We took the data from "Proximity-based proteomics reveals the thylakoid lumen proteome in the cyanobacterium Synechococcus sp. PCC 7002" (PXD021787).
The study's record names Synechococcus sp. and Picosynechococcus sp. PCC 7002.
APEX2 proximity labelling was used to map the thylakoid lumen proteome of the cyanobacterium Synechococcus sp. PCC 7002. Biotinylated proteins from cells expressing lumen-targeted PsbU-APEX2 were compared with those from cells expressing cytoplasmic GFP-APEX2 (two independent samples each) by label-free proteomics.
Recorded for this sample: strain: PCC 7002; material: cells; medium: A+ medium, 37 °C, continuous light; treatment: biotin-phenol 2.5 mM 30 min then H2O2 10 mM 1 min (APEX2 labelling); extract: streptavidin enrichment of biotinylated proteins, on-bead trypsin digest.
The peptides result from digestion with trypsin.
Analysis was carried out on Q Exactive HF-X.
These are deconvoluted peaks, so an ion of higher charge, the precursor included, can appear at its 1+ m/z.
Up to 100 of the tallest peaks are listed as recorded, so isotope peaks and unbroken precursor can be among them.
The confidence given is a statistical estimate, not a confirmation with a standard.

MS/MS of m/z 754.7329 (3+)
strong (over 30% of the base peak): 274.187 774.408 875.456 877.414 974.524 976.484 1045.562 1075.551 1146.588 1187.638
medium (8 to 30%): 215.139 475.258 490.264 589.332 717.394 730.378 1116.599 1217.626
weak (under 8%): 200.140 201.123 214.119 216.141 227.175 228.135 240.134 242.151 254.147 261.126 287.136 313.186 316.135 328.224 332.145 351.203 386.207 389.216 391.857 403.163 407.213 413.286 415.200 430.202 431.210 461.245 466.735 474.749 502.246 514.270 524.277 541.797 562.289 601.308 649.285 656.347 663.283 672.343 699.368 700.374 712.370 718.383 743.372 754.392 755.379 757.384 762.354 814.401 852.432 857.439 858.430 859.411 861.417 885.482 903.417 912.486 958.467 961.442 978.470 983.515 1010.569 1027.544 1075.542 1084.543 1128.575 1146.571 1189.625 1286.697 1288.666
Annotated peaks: 274.187 y(2), 389.216 y(3), 490.264 y(4), 589.332 y(5), 717.394 y(6), 774.408 y(7), 875.456 y(8), 974.524 y(9), 1045.562 y(10), 1116.599 y(11), 1187.638 y(12), 1286.697 y(13), 215.139 b(2), 328.224 b(3), 475.258 b(4), 562.289 b(5), 730.378 b(7), 877.414 b(8), 976.484 b(9), 1075.551 b(10), 1146.588 b(11), 1217.626 b(12), 1288.666 b(13), 757.384 y(7)-NH3, 857.439 y(8)-H2O, 858.430 y(8)-NH3, 1027.544 y(10)-H2O, 712.370 b(7)-H2O, 859.411 b(8)-H2O, 912.486 b(9)-CH4SO, 958.467 b(9)-H2O, 1128.575 b(11)-H2O, 1189.625 a(12), 200.140 int. QV-CO, 201.123 int. VT, 214.119 int. AAA, 227.175 int. LL, 228.135 int. QV, 242.151 int. VAA, 261.126 int. LM(+15.99), 287.136 int. TGQ, 313.186 int. VAAA, 403.163 int. M(+15.99)SPA, 415.200 int. PAM(+15.99)V, 461.245 int. LLM(+15.99)S, 514.270 int. PAM(+15.99)VV, 216.141 b(2) M+1
First choice: TLLM(+15.99)SPAM(+15.99)VVAAAVTGQVTDVR 99%
PTMs: oxidation on M4 and oxidation on M8 | Formula: C96H168N26O32S2 | Calculated mass: 2261.1759 Da | Bonds covered: 18 of 21 | Order not fixed by the main ion series: T1-L2, P6-A7, V21-R22